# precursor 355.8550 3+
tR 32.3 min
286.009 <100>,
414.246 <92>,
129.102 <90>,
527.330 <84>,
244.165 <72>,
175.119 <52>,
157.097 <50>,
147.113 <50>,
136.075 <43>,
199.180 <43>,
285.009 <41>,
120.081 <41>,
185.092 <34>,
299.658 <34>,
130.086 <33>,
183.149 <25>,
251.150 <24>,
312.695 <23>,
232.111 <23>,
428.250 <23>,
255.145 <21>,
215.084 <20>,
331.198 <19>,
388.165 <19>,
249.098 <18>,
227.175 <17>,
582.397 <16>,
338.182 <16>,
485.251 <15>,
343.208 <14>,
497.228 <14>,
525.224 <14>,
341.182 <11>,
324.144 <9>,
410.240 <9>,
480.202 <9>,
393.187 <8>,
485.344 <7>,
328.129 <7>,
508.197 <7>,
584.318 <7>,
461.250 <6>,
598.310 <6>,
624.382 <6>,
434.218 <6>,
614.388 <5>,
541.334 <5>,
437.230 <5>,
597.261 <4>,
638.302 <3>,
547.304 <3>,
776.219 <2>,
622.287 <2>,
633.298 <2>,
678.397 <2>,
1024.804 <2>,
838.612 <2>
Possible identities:
1. C(+57.02)VQHIPSPK 99%
Mods: carbamidomethylation on C1 | Monoisotopic mass: 1064.5437 Da | Precursor error: -0.5 ppm | Bonds covered: 6 of 8 | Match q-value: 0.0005 | Precursor neutral mass: 1064.543 Da | Order not fixed by the main ion series: C1-Q3
Fragment matches:
129.102 → y1-H2O
130.086 → y1-NH3
147.113 → y1
157.097 → y3-H2O 2+
232.111 → a2
244.165 → y2
331.198 → y3
388.165 → b3
410.240 → y4-H2O
428.250 → y4
497.228 → a4
508.197 → b4-NH3
525.224 → b4
541.334 → y5
638.302 → b5
678.397 → y6

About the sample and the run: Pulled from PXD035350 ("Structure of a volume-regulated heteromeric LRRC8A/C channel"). Species in the dataset: Homo sapiens and Mus musculus. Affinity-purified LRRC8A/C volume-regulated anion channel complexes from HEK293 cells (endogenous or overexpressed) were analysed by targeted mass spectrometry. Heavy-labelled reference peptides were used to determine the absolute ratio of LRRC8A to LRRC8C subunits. Peptides were produced with trypsin as the protease. Acquired on Orbitrap Exploris 480.